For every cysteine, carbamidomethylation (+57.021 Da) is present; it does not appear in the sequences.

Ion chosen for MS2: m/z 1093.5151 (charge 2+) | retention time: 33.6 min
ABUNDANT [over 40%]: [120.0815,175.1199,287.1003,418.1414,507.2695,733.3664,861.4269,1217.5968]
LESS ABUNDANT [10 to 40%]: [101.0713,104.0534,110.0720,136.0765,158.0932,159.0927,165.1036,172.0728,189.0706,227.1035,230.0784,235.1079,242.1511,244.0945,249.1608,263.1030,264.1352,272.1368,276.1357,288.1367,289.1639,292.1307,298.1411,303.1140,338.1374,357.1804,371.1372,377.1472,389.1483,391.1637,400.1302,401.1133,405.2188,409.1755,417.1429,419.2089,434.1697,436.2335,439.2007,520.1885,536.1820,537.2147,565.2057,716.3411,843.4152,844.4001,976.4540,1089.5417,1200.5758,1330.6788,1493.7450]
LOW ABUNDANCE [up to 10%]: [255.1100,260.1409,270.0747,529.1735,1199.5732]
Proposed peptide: MGNDFQYIQIDQPEAFNR (confidence 99%)
Molecular formula: C96H140N26O31S
Theoretical neutral mass: 2184.9899 Da
Share of listed intensity explained: 83%
Bond coverage: 15 of 17
Precursor neutral mass: 2185.016 Da
Order taken from the database: M1-G2, P13-E14
Annotated peaks: 101.0713 immonium Q, 104.0534 immonium M, 120.0815 immonium F, 136.0765 immonium Y, 158.0932 y1-17, 172.0728 int GN, 175.1199 y1, 189.0706 b2, 227.1035 int PE, 230.0784 int ND, 235.1079 int DF-28, 242.1511 int IQ, 244.0945 int DQ, 263.1030 int DF, 264.1352 int QY-28, 272.1368 y2-17, 276.1357 int FQ, 287.1003 int GND, 289.1639 y2, 292.1307 int QY, 298.1411 int PEA, 303.1140 b3, 357.1804 int QID, 377.1472 int NDF, 391.1637 int DFQ, 400.1302 b4-18, 401.1133 b4-17, 405.2188 int QYI, 418.1414 b4, 419.2089 y3-17, 434.1697 int GNDF, 436.2335 y3, 439.2007 int FQY, 507.2695 y4, 537.2147 a5, 565.2057 b5, 716.3411 y6-17, 733.3664 y6, 843.4152 y7-18, 844.4001 y7-17, 861.4269 y7, 976.4540 y8, 1089.5417 y9, 1200.5758 y10-17, 1217.5968 y10, 1330.6788 y11, 1493.7450 y12

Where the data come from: Species in the dataset: Rattus norvegicus and Clonorchis sinensis. Sample details: time: adult stage. Digestion: trypsin. Recorded on LTQ Orbitrap Elite.